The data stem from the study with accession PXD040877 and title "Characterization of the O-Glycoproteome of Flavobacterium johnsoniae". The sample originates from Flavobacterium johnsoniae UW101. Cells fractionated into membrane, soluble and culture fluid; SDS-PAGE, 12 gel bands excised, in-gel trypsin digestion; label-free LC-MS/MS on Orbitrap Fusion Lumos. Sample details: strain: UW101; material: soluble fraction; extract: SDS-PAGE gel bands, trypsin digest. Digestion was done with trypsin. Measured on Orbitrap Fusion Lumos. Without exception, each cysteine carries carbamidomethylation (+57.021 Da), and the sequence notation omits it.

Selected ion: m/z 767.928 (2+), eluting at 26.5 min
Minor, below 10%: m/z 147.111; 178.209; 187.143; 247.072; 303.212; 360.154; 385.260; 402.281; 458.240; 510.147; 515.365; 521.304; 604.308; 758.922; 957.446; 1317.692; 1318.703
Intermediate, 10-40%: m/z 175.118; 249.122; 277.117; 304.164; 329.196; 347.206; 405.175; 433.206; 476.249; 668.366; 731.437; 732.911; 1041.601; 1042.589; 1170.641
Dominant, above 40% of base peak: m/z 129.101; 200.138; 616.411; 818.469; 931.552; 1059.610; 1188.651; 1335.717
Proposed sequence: AKFEQLSDTLVKR
Confidence: very high
Mods: none
Chemical formula: C68H115N19O21
Monoisotopic mass: 1533.8515 Da
Backbone bonds with an ion: 11 of 12
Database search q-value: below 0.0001
Precursor neutral mass: 1533.841 Da
Order taken from the database: A1-K2
Matched peaks: y1 at 175.118; b2 at 200.138; int(FE-28) at 249.122; int(FE) at 277.117; y2 at 303.212; b3-18 at 329.196; b3 at 347.206; y3 at 402.281; int(FEQ) at 405.175; b4-18 at 458.240; b4 at 476.249; y4 at 515.365; y9-18^2 at 521.304; b5 at 604.308; y5 at 616.411; y11^2 at 668.366; y6 at 731.437; prec-18^2 at 758.922; y7 at 818.469; y8 at 931.552; y9-18 at 1041.601; y9-17 at 1042.589; y9 at 1059.610; y10-18 at 1170.641; y10 at 1188.651; y11-17 at 1318.703; y11 at 1335.717